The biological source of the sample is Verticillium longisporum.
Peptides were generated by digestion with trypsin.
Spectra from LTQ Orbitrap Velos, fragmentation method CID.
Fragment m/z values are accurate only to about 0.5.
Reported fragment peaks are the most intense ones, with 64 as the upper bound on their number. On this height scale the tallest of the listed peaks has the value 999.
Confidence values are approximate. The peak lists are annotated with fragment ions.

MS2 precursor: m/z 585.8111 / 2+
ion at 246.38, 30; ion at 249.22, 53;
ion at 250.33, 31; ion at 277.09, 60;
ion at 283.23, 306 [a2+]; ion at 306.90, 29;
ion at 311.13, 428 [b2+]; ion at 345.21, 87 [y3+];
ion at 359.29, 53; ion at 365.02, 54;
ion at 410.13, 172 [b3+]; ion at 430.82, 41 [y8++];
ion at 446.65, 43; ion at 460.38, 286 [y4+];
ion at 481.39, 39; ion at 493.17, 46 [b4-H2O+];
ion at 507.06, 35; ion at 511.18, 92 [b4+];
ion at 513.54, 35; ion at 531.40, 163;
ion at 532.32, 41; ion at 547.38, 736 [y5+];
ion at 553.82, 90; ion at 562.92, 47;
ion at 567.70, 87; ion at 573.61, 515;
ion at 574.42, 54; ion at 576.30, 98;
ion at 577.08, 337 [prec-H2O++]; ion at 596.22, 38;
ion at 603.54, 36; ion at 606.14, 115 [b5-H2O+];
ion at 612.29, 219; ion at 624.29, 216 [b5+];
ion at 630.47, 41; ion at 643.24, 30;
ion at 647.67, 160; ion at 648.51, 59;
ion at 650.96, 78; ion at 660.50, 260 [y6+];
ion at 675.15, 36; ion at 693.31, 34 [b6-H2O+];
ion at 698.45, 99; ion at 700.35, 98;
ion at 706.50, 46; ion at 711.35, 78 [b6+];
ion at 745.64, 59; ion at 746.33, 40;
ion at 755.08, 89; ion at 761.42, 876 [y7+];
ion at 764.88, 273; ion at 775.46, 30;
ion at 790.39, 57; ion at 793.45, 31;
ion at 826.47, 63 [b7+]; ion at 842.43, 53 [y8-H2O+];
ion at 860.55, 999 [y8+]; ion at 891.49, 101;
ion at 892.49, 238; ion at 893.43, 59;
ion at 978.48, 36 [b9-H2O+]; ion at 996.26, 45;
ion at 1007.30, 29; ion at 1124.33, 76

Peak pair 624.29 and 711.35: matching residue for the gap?
Delta = 87.06; match: serine (S) (residue mass 87.03).

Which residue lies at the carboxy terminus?
Arginine [R].

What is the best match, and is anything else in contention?
YFVTLSDGLR
Reliability: high
Next best: none found

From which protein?
Unsaturated rhamnogalacturonyl hydrolase YteR like protein (HYQ45_007231, A0A8I2ZMJ0), residues 385 to 394 (not unique: other genes encoding it, 5).

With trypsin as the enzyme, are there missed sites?
No site was missed.

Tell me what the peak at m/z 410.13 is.
Assignment for m/z 410.13: b3+, i.e. the first 3 residues (YFV), charge 1+.